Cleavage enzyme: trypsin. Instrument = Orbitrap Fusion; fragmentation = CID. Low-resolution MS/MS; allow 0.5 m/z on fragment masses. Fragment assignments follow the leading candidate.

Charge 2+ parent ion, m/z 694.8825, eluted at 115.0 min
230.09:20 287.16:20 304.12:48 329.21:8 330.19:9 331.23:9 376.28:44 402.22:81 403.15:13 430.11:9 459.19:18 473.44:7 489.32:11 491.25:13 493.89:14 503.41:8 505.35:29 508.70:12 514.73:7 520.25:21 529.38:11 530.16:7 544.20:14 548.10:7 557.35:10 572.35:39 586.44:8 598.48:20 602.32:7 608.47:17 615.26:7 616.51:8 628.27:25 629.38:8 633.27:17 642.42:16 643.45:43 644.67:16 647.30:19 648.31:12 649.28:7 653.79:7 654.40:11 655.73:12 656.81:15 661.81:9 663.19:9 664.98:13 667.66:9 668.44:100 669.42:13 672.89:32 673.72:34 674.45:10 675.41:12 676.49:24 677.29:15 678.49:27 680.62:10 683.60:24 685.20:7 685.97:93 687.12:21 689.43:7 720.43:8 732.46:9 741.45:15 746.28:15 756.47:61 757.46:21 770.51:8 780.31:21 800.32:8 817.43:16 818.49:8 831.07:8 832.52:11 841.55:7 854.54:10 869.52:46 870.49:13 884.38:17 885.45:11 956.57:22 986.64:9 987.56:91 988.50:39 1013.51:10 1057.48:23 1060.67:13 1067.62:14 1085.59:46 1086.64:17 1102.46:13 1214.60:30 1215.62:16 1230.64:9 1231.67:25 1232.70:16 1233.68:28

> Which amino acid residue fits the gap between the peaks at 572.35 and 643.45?
They sit 71.10 apart, and that matches alanine (A) (residue mass 71.04).

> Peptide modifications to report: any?
Yes, report a TMT 6/10/11-plex tag on the N-terminus.

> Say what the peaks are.
y2 = 304.12, y4 = 520.25, y5 = 633.27, y6 = 746.28, y7 = 817.43, y9 = 987.56, y10 = 1102.46, b1 = 287.16, b2 = 402.22, b3 = 459.19, b4 = 572.35, b5 = 643.45, b6 = 756.47, b7 = 869.52, b8 = 956.57, b9 = 1085.59, b10 = 1214.60, y5-H2O = 615.26, b9-H2O = 1067.62, a7 = 841.55, p-H2O 2+ = 685.97, b2 isotope = 403.15, b6 isotope = 757.46, y7 isotope = 818.49, b7 isotope = 870.49, y9 isotope = 988.50, b9 isotope = 1086.64, b10 isotope = 1215.62

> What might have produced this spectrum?
1. (tmt)-GDGIALLSEER, 99%

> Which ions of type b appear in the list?
b1, b2, b3, b4, b5, b6, b7, b8, b9 and b10.

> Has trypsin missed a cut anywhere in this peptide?
No site was missed.

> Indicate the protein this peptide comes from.
SH3 domain-binding protein 4 (SH3BP4, Q9P0V3), residues 680 to 690.

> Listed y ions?
y2, y4, y5, y6, y7, y9 and y10.